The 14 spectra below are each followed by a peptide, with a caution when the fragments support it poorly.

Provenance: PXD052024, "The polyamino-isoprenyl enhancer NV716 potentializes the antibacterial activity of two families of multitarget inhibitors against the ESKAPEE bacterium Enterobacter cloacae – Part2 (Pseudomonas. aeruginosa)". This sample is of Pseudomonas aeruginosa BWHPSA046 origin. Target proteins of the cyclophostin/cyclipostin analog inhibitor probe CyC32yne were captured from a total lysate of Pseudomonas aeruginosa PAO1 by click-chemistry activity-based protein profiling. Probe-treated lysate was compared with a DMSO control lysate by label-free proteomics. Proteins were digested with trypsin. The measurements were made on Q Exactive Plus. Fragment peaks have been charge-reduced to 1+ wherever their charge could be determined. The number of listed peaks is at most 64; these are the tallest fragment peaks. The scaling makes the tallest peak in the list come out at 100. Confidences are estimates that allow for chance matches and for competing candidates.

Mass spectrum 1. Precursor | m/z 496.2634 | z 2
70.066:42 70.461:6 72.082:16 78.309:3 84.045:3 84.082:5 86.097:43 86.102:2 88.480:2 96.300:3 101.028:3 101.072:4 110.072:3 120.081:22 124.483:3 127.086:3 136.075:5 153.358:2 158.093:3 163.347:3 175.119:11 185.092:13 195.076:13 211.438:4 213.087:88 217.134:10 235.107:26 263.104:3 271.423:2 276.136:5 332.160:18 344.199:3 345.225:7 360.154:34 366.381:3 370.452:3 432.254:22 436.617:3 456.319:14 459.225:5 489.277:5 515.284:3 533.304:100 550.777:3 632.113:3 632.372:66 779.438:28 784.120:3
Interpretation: (+27.99)-SPFVTSGLR (tentative); or (+27.99)-SPFVTSGIR (tentative)
The I/L forms fit the peaks equally well.
Fragment ions under the best match:
70.066 42 immonium P
70.461 6 unassigned
72.082 16 immonium V
78.309 3 unassigned
84.045 3 unassigned
84.082 5 unassigned
86.097 43 immonium L/I
86.102 2 unassigned
88.480 2 unassigned
96.300 3 unassigned
101.028 3 unassigned
101.072 4 unassigned
110.072 3 unassigned
120.081 22 immonium F
124.483 3 unassigned
127.086 3 unassigned
136.075 5 unassigned
153.358 2 unassigned
158.093 3 y1-NH3+
163.347 3 unassigned
175.119 11 y1+
185.092 13 a2+
195.076 13 b2-H2O+
211.438 4 unassigned
213.087 88 b2+
217.134 10 unassigned
235.107 26 unassigned
263.104 3 unassigned
271.423 2 unassigned
276.136 5 unassigned
332.160 18 a3+
344.199 3 int. PFV
345.225 7 y3+
360.154 34 b3+
366.381 3 unassigned
370.452 3 unassigned
432.254 22 y4+
436.617 3 unassigned
456.319 14 unassigned
459.225 5 b4+
489.277 5 unassigned
515.284 3 unassigned
533.304 100 y5+
550.777 3 unassigned
632.113 3 unassigned
632.372 66 y6+
779.438 28 y7+
784.120 3 unassigned

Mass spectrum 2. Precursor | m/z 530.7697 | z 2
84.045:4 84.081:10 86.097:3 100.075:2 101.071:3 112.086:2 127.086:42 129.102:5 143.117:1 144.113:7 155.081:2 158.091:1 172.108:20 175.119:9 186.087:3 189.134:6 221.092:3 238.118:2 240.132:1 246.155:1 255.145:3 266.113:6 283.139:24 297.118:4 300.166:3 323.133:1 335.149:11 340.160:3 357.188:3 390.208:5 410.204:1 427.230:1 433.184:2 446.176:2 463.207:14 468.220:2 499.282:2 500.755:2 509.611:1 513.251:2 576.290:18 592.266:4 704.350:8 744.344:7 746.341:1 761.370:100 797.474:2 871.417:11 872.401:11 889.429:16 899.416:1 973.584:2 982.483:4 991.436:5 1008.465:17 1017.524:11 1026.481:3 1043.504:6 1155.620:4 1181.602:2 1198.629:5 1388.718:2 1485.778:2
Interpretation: (+43.01)-KQGQLQC(+57.02)R (tentative); or K(+43.01)QGQLQC(+57.02)R (tentative)
The fragments leave the site open.
Fragment ions under the best match:
84.045 4 immonium Q-NH3
84.081 10 immonium K-NH3
86.097 3 immonium L/I
100.075 2 unassigned
101.071 3 immonium Q
112.086 2 immonium R-NH3
127.086 42 unassigned
129.102 5 unassigned
143.117 1 unassigned
144.113 7 a1+
155.081 2 unassigned
158.091 1 y1-NH3+
172.108 20 b1+
175.119 9 y1+
186.087 3 int. QG
189.134 6 unassigned
221.092 3 unassigned
238.118 2 unassigned
240.132 1 unassigned
246.155 1 unassigned
255.145 3 unassigned
266.113 6 unassigned
283.139 24 b2-NH3+
297.118 4 unassigned
300.166 3 b2+
323.133 1 unassigned
335.149 11 y2+
340.160 3 b3-NH3+
357.188 3 b3+
390.208 5 unassigned
410.204 1 unassigned
427.230 1 int. QGQL
433.184 2 unassigned
446.176 2 y3-NH3+
463.207 14 y3+
468.220 2 b4-NH3+
499.282 2 unassigned
500.755 2 unassigned
509.611 1 unassigned
513.251 2 unassigned
576.290 18 y4+
592.266 4 unassigned
704.350 8 y5+
744.344 7 y6-NH3+
746.341 1 unassigned
761.370 100 y6+
797.474 2 unassigned
871.417 11 unassigned
872.401 11 y7-NH3+
889.429 16 y7+
899.416 1 unassigned
973.584 2 unassigned
982.483 4 unassigned
991.436 5 unassigned
1008.465 17 unassigned
1017.524 11 unassigned
1026.481 3 unassigned
1043.504 6 unassigned
1155.620 4 unassigned
1181.602 2 unassigned
1198.629 5 unassigned
1388.718 2 unassigned
1485.778 2 unassigned

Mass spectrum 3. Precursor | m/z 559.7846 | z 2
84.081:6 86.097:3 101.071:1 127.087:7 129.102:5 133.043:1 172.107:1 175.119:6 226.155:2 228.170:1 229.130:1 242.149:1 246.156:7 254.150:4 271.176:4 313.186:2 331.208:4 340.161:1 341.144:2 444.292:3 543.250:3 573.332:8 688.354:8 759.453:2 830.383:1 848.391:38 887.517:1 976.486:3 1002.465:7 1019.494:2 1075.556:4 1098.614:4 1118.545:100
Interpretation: VK(+43.01)C(+57.02)DELGVR (fairly confident)
Mass error: -0.3 ppm
Cleavages seen: 7 of 8
Organism: Pseudomonas aeruginosa
Fragment ions:
84.081 6 unassigned
86.097 3 immonium L/I
101.071 1 unassigned
127.087 7 unassigned
129.102 5 unassigned
133.043 1 immonium C(cam)
172.107 1 unassigned
175.119 6 y1+
226.155 2 unassigned
228.170 1 unassigned
229.130 1 unassigned
242.149 1 unassigned
246.156 7 unassigned
254.150 4 b2-NH3+
271.176 4 b2+
313.186 2 unassigned
331.208 4 y3+
340.161 1 unassigned
341.144 2 unassigned
444.292 3 y4+
543.250 3 unassigned
573.332 8 y5+
688.354 8 y6+
759.453 2 unassigned
830.383 1 y7-H2O+
848.391 38 y7+
887.517 1 unassigned
976.486 3 unassigned
1002.465 7 y8-NH3+
1019.494 2 y8+
1075.556 4 unassigned
1098.614 4 unassigned
1118.545 100 unassigned

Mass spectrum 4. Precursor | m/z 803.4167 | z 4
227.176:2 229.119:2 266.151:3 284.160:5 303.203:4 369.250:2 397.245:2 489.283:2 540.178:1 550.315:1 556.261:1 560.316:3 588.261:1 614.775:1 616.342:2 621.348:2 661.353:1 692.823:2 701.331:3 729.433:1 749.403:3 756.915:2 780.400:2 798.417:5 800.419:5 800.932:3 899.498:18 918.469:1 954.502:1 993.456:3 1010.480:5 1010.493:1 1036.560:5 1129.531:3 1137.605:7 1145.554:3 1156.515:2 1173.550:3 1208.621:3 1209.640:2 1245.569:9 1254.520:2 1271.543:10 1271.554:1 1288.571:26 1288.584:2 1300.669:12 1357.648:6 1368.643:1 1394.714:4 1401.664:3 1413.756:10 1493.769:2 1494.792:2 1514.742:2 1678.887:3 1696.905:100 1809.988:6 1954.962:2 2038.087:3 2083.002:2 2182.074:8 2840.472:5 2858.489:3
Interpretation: IAGHK(+43.01)AQM(+15.99)NYDLIPSVIYTHPEIAWVGK (leaning); or (+43.01)-IAGHKAQM(+15.99)NYDLIPSVIYTHPEIAWVGK (doubtful)
The fragments leave the site open.
Organism: Pseudomonas aeruginosa
Fragment ions under the best match:
227.176 2 int. LI
229.119 2 int. DL
266.151 3 int. PSV-H2O
284.160 5 int. PSV
303.203 4 y3+
369.250 2 unassigned
397.245 2 int. IPSV
489.283 2 y4+
540.178 1 int. M(+15.99)NYD
550.315 1 b5+
556.261 1 unassigned
560.316 3 y5+
588.261 1 unassigned
614.775 1 unassigned
616.342 2 unassigned
621.348 2 b6+
661.353 1 int. PSVIYT
692.823 2 b12-NH3++
701.331 3 b12++
729.433 1 unassigned
749.403 3 b7+
756.915 2 y13++
780.400 2 unassigned
798.417 5 unassigned
800.419 5 y14++
800.932 3 unassigned
899.498 18 y8+
918.469 1 unassigned
954.502 1 unassigned
993.456 3 b9-NH3+
1010.480 5 b9+
1010.493 1 unassigned
1036.560 5 y9+
1129.531 3 unassigned
1137.605 7 y10+
1145.554 3 a10+
1156.515 2 b10-NH3+
1173.550 3 b10+
1208.621 3 unassigned
1209.640 2 unassigned
1245.569 9 unassigned
1254.520 2 unassigned
1271.543 10 b11-NH3+
1271.554 1 unassigned
1288.571 26 b11+
1288.584 2 unassigned
1300.669 12 y11+
1357.648 6 unassigned
1368.643 1 unassigned
1394.714 4 unassigned
1401.664 3 b12+
1413.756 10 y12+
1493.769 2 unassigned
1494.792 2 y13-H2O+
1514.742 2 b13+
1678.887 3 y15-H2O+
1696.905 100 y15+
1809.988 6 y16+
1954.962 2 unassigned
2038.087 3 y18+
2083.002 2 unassigned
2182.074 8 unassigned
2840.472 5 unassigned
2858.489 3 unassigned

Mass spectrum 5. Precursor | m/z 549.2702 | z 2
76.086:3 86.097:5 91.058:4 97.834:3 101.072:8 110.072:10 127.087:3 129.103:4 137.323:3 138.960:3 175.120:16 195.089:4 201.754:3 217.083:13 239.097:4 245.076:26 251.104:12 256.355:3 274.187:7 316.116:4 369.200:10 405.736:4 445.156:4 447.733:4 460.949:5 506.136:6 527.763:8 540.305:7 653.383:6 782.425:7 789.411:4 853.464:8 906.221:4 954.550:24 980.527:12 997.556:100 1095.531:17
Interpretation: DEAEIK(+43.01)GHR (fairly confident)
Mass error: -0.3 ppm
Cleavages seen: 6 of 8
Fragment ions:
76.086 3 unassigned
86.097 5 immonium L/I
91.058 4 unassigned
97.834 3 unassigned
101.072 8 unassigned
110.072 10 immonium H
127.087 3 unassigned
129.103 4 unassigned
137.323 3 unassigned
138.960 3 unassigned
175.120 16 y1+
195.089 4 unassigned
201.754 3 unassigned
217.083 13 a2+
239.097 4 unassigned
245.076 26 b2+
251.104 12 unassigned
256.355 3 unassigned
274.187 7 unassigned
316.116 4 b3+
369.200 10 y3+
405.736 4 unassigned
445.156 4 b4+
447.733 4 unassigned
460.949 5 unassigned
506.136 6 unassigned
527.763 8 unassigned
540.305 7 y4+
653.383 6 y5+
782.425 7 y6+
789.411 4 unassigned
853.464 8 y7+
906.221 4 unassigned
954.550 24 unassigned
980.527 12 unassigned
997.556 100 unassigned
1095.531 17 unassigned

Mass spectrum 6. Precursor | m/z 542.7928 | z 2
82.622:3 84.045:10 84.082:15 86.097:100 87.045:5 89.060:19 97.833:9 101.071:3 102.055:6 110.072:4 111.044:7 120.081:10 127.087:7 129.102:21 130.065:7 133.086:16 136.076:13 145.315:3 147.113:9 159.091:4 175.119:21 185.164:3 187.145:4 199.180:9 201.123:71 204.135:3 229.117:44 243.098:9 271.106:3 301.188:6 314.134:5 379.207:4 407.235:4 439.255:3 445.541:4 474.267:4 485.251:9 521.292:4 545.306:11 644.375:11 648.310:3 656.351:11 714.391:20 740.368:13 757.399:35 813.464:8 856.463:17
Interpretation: DLVTK(+43.01)FYR (fairly confident)
Mass error: -0.2 ppm
Cleavages seen: 5 of 7
Organism: Pseudomonas aeruginosa
Fragment ions:
82.622 3 unassigned
84.045 10 unassigned
84.082 15 unassigned
86.097 100 immonium L/I
87.045 5 unassigned
89.060 19 unassigned
97.833 9 unassigned
101.071 3 unassigned
102.055 6 unassigned
110.072 4 unassigned
111.044 7 unassigned
120.081 10 immonium F
127.087 7 unassigned
129.102 21 unassigned
130.065 7 unassigned
133.086 16 unassigned
136.076 13 immonium Y
145.315 3 unassigned
147.113 9 unassigned
159.091 4 unassigned
175.119 21 y1+
185.164 3 unassigned
187.145 4 unassigned
199.180 9 unassigned
201.123 71 a2+
204.135 3 unassigned
229.117 44 b2+
243.098 9 unassigned
271.106 3 unassigned
301.188 6 unassigned
314.134 5 unassigned
379.207 4 y5++
407.235 4 unassigned
439.255 3 unassigned
445.541 4 unassigned
474.267 4 unassigned
485.251 9 y3+
521.292 4 unassigned
545.306 11 unassigned
644.375 11 unassigned
648.310 3 unassigned
656.351 11 y4+
714.391 20 unassigned
740.368 13 y5-NH3+
757.399 35 y5+
813.464 8 unassigned
856.463 17 y6+

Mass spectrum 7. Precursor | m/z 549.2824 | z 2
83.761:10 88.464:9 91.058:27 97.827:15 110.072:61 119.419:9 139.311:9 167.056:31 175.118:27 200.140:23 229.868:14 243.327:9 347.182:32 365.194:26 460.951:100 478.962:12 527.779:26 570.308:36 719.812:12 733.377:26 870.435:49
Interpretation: NLHYHSK(+43.01)R (fairly confident)
Mass error: -2.2 ppm
Cleavages seen: 4 of 7
Organism: Pseudomonas aeruginosa
Fragment ions:
83.761 10 unassigned
88.464 9 unassigned
91.058 27 unassigned
97.827 15 unassigned
110.072 61 immonium H
119.419 9 unassigned
139.311 9 unassigned
167.056 31 unassigned
175.118 27 y1+
200.140 23 a2+
229.868 14 unassigned
243.327 9 unassigned
347.182 32 b3-H2O+
365.194 26 b3+
460.951 100 unassigned
478.962 12 unassigned
527.779 26 unassigned
570.308 36 y4+
719.812 12 unassigned
733.377 26 y5+
870.435 49 y6+

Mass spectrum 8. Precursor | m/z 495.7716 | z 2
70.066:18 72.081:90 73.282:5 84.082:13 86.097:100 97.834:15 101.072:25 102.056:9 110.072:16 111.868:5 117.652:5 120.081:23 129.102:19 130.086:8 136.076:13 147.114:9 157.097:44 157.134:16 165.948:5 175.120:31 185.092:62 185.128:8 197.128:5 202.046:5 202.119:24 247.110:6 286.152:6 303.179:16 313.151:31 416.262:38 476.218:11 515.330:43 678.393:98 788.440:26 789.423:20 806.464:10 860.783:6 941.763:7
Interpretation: (+27.99)-GVQYVLQR (fairly confident)
Mass error: -0.8 ppm
Cleavages seen: 6 of 7
Organism: Pseudomonas aeruginosa
Fragment ions:
70.066 18 unassigned
72.081 90 immonium V
73.282 5 unassigned
84.082 13 unassigned
86.097 100 immonium L/I
97.834 15 unassigned
101.072 25 immonium Q
102.056 9 unassigned
110.072 16 unassigned
111.868 5 unassigned
117.652 5 unassigned
120.081 23 unassigned
129.102 19 unassigned
130.086 8 unassigned
136.076 13 immonium Y
147.114 9 unassigned
157.097 44 a2+
157.134 16 unassigned
165.948 5 unassigned
175.120 31 y1+
185.092 62 b2+
185.128 8 unassigned
197.128 5 unassigned
202.046 5 unassigned
202.119 24 unassigned
247.110 6 unassigned
286.152 6 y2-NH3+
303.179 16 y2+
313.151 31 b3+
416.262 38 y3+
476.218 11 b4+
515.330 43 y4+
678.393 98 y5+
788.440 26 unassigned
789.423 20 y6-NH3+
806.464 10 unassigned
860.783 6 unassigned
941.763 7 unassigned

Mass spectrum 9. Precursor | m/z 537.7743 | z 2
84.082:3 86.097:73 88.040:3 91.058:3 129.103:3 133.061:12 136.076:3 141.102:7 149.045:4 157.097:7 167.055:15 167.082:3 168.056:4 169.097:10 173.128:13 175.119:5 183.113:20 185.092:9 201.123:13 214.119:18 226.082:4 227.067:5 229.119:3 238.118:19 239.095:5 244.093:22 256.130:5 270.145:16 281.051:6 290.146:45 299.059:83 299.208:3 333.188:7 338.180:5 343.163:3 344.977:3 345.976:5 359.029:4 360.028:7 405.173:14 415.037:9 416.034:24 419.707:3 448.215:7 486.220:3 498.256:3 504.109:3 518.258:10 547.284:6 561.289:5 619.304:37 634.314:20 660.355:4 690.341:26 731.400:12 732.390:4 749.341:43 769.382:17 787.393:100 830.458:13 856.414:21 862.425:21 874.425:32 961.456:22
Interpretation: DQVAVEDAVK at M+1 (tentative)
Fragment ions:
84.082 3 immonium K-NH3
86.097 73 unassigned
88.040 3 a1+
91.058 3 unassigned
129.103 3 y1-H2O+
133.061 12 unassigned
136.076 3 unassigned
141.102 7 unassigned
149.045 4 unassigned
157.097 7 unassigned
167.055 15 unassigned
167.082 3 unassigned
168.056 4 unassigned
169.097 10 unassigned
173.128 13 unassigned
175.119 5 unassigned
183.113 20 unassigned
185.092 9 unassigned
201.123 13 unassigned
214.119 18 unassigned
226.082 4 b2-H2O+
227.067 5 b2-NH3+
229.119 3 unassigned
238.118 19 unassigned
239.095 5 unassigned
244.093 22 b2+
256.130 5 unassigned
270.145 16 unassigned
281.051 6 unassigned
290.146 45 unassigned
299.059 83 unassigned
299.208 3 y3-H2O+
333.188 7 unassigned
338.180 5 unassigned
343.163 3 b3+
344.977 3 unassigned
345.976 5 unassigned
359.029 4 unassigned
360.028 7 unassigned
405.173 14 unassigned
415.037 9 unassigned
416.034 24 unassigned
419.707 3 unassigned
448.215 7 unassigned
486.220 3 unassigned
498.256 3 unassigned
504.109 3 unassigned
518.258 10 unassigned
547.284 6 unassigned
561.289 5 y5+
619.304 37 unassigned
634.314 20 unassigned
660.355 4 y6+
690.341 26 unassigned
731.400 12 y7+
732.390 4 unassigned
749.341 43 unassigned
769.382 17 unassigned
787.393 100 unassigned
830.458 13 y8+
856.414 21 unassigned
862.425 21 unassigned
874.425 32 unassigned
961.456 22 unassigned

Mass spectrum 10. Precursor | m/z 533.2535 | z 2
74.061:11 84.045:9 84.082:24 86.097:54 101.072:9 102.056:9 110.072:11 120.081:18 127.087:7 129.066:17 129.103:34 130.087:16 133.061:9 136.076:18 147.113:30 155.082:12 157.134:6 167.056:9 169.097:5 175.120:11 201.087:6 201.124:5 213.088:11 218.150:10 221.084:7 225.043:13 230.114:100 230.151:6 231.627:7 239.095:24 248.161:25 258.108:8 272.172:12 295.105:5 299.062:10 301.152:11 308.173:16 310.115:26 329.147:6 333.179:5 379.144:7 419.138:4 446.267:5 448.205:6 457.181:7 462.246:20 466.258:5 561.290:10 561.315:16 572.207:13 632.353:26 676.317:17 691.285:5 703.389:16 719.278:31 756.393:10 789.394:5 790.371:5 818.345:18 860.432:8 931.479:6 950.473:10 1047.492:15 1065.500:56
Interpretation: DH(+57.02)FDFVTK (tentative); or D(+57.02)HFDFVTK (doubtful); or (+57.02)-DHFDFVTK (doubtful)
The fragments leave the site open.
Fragment ions under the best match:
74.061 11 immonium T
84.045 9 unassigned
84.082 24 immonium K-NH3
86.097 54 unassigned
101.072 9 unassigned
102.056 9 unassigned
110.072 11 immonium H
120.081 18 immonium F
127.087 7 unassigned
129.066 17 unassigned
129.103 34 y1-H2O+
130.087 16 y1-NH3+
133.061 9 unassigned
136.076 18 unassigned
147.113 30 y1+
155.082 12 unassigned
157.134 6 unassigned
167.056 9 unassigned
169.097 5 unassigned
175.120 11 unassigned
201.087 6 unassigned
201.124 5 unassigned
213.088 11 unassigned
218.150 10 unassigned
221.084 7 unassigned
225.043 13 unassigned
230.114 100 unassigned
230.151 6 y2-H2O+
231.627 7 unassigned
239.095 24 unassigned
248.161 25 y2+
258.108 8 unassigned
272.172 12 unassigned
295.105 5 unassigned
299.062 10 unassigned
301.152 11 unassigned
308.173 16 unassigned
310.115 26 b2+
329.147 6 unassigned
333.179 5 unassigned
379.144 7 unassigned
419.138 4 unassigned
446.267 5 unassigned
448.205 6 unassigned
457.181 7 b3+
462.246 20 unassigned
466.258 5 unassigned
561.290 10 unassigned
561.315 16 unassigned
572.207 13 b4+
632.353 26 unassigned
676.317 17 unassigned
691.285 5 a5+
703.389 16 unassigned
719.278 31 b5+
756.393 10 y6+
789.394 5 unassigned
790.371 5 unassigned
818.345 18 b6+
860.432 8 unassigned
931.479 6 unassigned
950.473 10 y7+
1047.492 15 unassigned
1065.500 56 precursor+

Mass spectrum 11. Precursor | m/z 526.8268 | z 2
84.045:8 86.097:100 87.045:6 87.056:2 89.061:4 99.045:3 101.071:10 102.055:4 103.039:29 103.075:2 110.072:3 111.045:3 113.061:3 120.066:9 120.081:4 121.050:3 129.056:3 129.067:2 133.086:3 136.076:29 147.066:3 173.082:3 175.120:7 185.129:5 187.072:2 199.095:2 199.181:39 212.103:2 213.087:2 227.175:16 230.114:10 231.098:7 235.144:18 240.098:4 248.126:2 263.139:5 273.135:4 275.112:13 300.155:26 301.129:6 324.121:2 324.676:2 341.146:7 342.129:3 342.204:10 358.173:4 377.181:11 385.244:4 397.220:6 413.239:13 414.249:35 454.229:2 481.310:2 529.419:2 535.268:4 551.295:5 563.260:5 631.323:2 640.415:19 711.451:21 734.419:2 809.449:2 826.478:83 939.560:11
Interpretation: ILDALLPAAR (confident)
Mass error: +0.1 ppm
Cleavages seen: 6 of 9
Organism: Pseudomonas aeruginosa
Fragment ions:
84.045 8 unassigned
86.097 100 immonium L/I
87.045 6 unassigned
87.056 2 unassigned
89.061 4 unassigned
99.045 3 unassigned
101.071 10 unassigned
102.055 4 unassigned
103.039 29 unassigned
103.075 2 unassigned
110.072 3 unassigned
111.045 3 unassigned
113.061 3 unassigned
120.066 9 unassigned
120.081 4 unassigned
121.050 3 unassigned
129.056 3 unassigned
129.067 2 unassigned
133.086 3 unassigned
136.076 29 unassigned
147.066 3 unassigned
173.082 3 unassigned
175.120 7 y1+
185.129 5 int. AL
187.072 2 int. DA
199.095 2 unassigned
199.181 39 a2+
212.103 2 unassigned
213.087 2 unassigned
227.175 16 b2+
230.114 10 unassigned
231.098 7 unassigned
235.144 18 unassigned
240.098 4 unassigned
248.126 2 unassigned
263.139 5 unassigned
273.135 4 unassigned
275.112 13 unassigned
300.155 26 int. LDA
301.129 6 unassigned
324.121 2 unassigned
324.676 2 unassigned
341.146 7 unassigned
342.129 3 unassigned
342.204 10 b3+
358.173 4 unassigned
377.181 11 unassigned
385.244 4 a4+
397.220 6 y4-NH3+
413.239 13 b4+
414.249 35 y4+
454.229 2 unassigned
481.310 2 unassigned
529.419 2 unassigned
535.268 4 unassigned
551.295 5 unassigned
563.260 5 unassigned
631.323 2 unassigned
640.415 19 y6+
711.451 21 y7+
734.419 2 unassigned
809.449 2 y8-NH3+
826.478 83 y8+
939.560 11 y9+

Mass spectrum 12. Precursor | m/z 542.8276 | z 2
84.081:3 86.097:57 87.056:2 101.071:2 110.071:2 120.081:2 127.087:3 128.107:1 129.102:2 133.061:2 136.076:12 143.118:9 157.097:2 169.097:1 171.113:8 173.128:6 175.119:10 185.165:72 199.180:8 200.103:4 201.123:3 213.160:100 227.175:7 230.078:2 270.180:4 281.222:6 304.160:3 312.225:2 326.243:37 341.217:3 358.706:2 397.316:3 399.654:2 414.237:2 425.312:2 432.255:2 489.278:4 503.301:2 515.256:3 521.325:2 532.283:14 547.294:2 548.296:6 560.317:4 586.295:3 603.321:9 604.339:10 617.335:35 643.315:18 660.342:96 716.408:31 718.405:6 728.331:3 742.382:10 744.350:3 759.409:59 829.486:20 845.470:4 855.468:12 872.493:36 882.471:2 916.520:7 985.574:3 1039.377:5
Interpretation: VLLVGAGK(+43.01)ER (fairly confident)
Mass error: +0.6 ppm
Cleavages seen: 8 of 9
Organism: Pseudomonas aeruginosa
Fragment ions:
84.081 3 unassigned
86.097 57 immonium L/I
87.056 2 unassigned
101.071 2 unassigned
110.071 2 unassigned
120.081 2 unassigned
127.087 3 unassigned
128.107 1 unassigned
129.102 2 int. VG-CO
133.061 2 unassigned
136.076 12 unassigned
143.118 9 unassigned
157.097 2 int. VG
169.097 1 unassigned
171.113 8 unassigned
173.128 6 unassigned
175.119 10 y1+
185.165 72 a2+
199.180 8 int. LL-CO
200.103 4 unassigned
201.123 3 unassigned
213.160 100 b2+
227.175 7 int. LL
230.078 2 unassigned
270.180 4 int. LVG
281.222 6 unassigned
304.160 3 y2+
312.225 2 unassigned
326.243 37 b3+
341.217 3 int. LVGA
358.706 2 unassigned
397.316 3 a4+
399.654 2 unassigned
414.237 2 unassigned
425.312 2 b4+
432.255 2 unassigned
489.278 4 unassigned
503.301 2 unassigned
515.256 3 y4-NH3+
521.325 2 unassigned
532.283 14 y4+
547.294 2 unassigned
548.296 6 unassigned
560.317 4 unassigned
586.295 3 y5-NH3+
603.321 9 y5+
604.339 10 unassigned
617.335 35 unassigned
643.315 18 y6-NH3+
660.342 96 y6+
716.408 31 unassigned
718.405 6 unassigned
728.331 3 unassigned
742.382 10 y7-NH3+
744.350 3 unassigned
759.409 59 y7+
829.486 20 unassigned
845.470 4 unassigned
855.468 12 y8-NH3+
872.493 36 y8+
882.471 2 unassigned
916.520 7 unassigned
985.574 3 y9+
1039.377 5 unassigned

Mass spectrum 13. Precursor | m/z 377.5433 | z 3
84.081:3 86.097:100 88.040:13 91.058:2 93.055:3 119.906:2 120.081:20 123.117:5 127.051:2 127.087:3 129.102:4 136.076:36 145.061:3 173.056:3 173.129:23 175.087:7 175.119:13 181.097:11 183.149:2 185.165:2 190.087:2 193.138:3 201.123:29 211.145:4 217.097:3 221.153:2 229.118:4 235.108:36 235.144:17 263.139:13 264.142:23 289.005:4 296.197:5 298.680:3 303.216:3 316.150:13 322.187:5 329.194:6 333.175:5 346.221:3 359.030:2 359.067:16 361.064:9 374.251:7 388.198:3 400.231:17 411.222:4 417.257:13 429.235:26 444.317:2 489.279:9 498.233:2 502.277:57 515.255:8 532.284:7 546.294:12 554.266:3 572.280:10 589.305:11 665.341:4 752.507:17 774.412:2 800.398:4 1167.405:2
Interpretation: LSLDIGDAK(+43.01)R (fairly confident)
Mass error: -0.9 ppm
Cleavages seen: 7 of 9
Organism: Pseudomonas aeruginosa
Fragment ions:
84.081 3 unassigned
86.097 100 immonium L/I
88.040 13 immonium D
91.058 2 unassigned
93.055 3 unassigned
119.906 2 unassigned
120.081 20 unassigned
123.117 5 unassigned
127.051 2 unassigned
127.087 3 unassigned
129.102 4 unassigned
136.076 36 unassigned
145.061 3 int. GD-CO
173.056 3 int. GD
173.129 23 a2+
175.087 7 unassigned
175.119 13 y1+
181.097 11 unassigned
183.149 2 unassigned
185.165 2 unassigned
190.087 2 unassigned
193.138 3 unassigned
201.123 29 b2+
211.145 4 unassigned
217.097 3 unassigned
221.153 2 unassigned
229.118 4 int. LD
235.108 36 unassigned
235.144 17 unassigned
263.139 13 unassigned
264.142 23 unassigned
289.005 4 unassigned
296.197 5 b3-H2O+
298.680 3 unassigned
303.216 3 unassigned
316.150 13 int. SLD
322.187 5 unassigned
329.194 6 y2-NH3+
333.175 5 unassigned
346.221 3 y2+
359.030 2 unassigned
359.067 16 unassigned
361.064 9 unassigned
374.251 7 unassigned
388.198 3 unassigned
400.231 17 y3-NH3+
411.222 4 b4-H2O+
417.257 13 y3+
429.235 26 b4+
444.317 2 unassigned
489.279 9 unassigned
498.233 2 unassigned
502.277 57 unassigned
515.255 8 y4-NH3+
532.284 7 y4+
546.294 12 unassigned
554.266 3 unassigned
572.280 10 y5-NH3+
589.305 11 y5+
665.341 4 unassigned
752.507 17 unassigned
774.412 2 unassigned
800.398 4 y7-NH3+
1167.405 2 unassigned

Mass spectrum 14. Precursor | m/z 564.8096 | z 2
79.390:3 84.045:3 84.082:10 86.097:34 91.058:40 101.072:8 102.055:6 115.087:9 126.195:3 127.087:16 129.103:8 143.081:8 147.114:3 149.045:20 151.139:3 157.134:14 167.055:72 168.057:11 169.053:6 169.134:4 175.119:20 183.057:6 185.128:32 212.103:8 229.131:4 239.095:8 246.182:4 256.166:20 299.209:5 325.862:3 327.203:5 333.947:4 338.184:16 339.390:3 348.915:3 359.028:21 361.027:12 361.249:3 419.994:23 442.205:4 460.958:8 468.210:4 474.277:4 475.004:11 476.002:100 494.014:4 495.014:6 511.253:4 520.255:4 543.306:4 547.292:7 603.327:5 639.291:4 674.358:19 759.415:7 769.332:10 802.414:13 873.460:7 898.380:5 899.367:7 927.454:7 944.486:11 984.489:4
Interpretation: IAAAQAEK(+43.01)QR (fairly confident)
Mass error: -0.1 ppm
Cleavages seen: 7 of 9
Fragment ions:
79.390 3 unassigned
84.045 3 immonium E-H2O
84.082 10 unassigned
86.097 34 immonium L/I
91.058 40 unassigned
101.072 8 immonium Q
102.055 6 immonium E
115.087 9 unassigned
126.195 3 unassigned
127.087 16 unassigned
129.103 8 unassigned
143.081 8 unassigned
147.114 3 unassigned
149.045 20 unassigned
151.139 3 unassigned
157.134 14 a2+
167.055 72 unassigned
168.057 11 unassigned
169.053 6 unassigned
169.134 4 unassigned
175.119 20 y1+
183.057 6 unassigned
185.128 32 b2+
212.103 8 unassigned
229.131 4 unassigned
239.095 8 unassigned
246.182 4 unassigned
256.166 20 b3+
299.209 5 a4+
325.862 3 unassigned
327.203 5 b4+
333.947 4 unassigned
338.184 16 unassigned
339.390 3 unassigned
348.915 3 unassigned
359.028 21 unassigned
361.027 12 unassigned
361.249 3 unassigned
419.994 23 unassigned
442.205 4 unassigned
460.958 8 unassigned
468.210 4 unassigned
474.277 4 y3+
475.004 11 unassigned
476.002 100 unassigned
494.014 4 unassigned
495.014 6 unassigned
511.253 4 unassigned
520.255 4 unassigned
543.306 4 unassigned
547.292 7 unassigned
603.327 5 y4+
639.291 4 unassigned
674.358 19 y5+
759.415 7 unassigned
769.332 10 unassigned
802.414 13 y6+
873.460 7 y7+
898.380 5 unassigned
899.367 7 unassigned
927.454 7 y8-NH3+
944.486 11 y8+
984.489 4 unassigned